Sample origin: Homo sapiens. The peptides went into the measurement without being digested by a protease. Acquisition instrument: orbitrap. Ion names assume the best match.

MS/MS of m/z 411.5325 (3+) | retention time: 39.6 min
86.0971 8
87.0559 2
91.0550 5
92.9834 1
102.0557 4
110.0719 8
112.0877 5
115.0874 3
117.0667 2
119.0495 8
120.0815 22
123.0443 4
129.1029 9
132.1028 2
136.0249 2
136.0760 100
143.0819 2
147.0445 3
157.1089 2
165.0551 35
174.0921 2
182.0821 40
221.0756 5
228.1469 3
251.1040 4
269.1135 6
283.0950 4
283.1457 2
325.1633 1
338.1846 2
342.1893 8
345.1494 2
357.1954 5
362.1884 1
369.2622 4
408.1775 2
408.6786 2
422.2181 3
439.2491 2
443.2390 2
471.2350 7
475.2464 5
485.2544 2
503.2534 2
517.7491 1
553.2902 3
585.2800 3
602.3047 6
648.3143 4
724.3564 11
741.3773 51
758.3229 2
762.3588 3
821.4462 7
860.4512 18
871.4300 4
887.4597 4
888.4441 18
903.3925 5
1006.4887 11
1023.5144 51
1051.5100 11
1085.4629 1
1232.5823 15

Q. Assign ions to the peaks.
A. 182.0821 [y1] | 345.1494 [y2] | 648.3143 [y4] | 762.3588 [y5] | 228.1469 [b2] | 342.1893 [b3] | 471.2350 [b4] | 585.2800 [b5] | 741.3773 [b6] | 888.4441 [b7] | 1051.5100 [b8] | 325.1633 [b3-NH3] | 724.3564 [b6-NH3] | 362.1884 [b6-H2O++] | 871.4300 [b7-NH3] | 517.7491 [b8-NH3++] | 443.2390 [a4] | 860.4512 [a7] | 1023.5144 [a8] | 1232.5823 [precursor] | 87.0559 [Imm-N] | 102.0557 [Imm-E] | 112.0877 [Imm-R-NH3] | 120.0815 [Imm-F] | 136.0760 [Imm-Y]

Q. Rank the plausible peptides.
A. RANENRFYY
Posterior probability: 0.99

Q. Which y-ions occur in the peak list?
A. y1, y2, y4 and y5.

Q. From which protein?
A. Tissue factor pathway inhibitor (TFPI, P10646), residues 227 to 235.

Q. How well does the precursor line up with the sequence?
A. The m/z calculates to 411.5317, so the error is +1.8 ppm.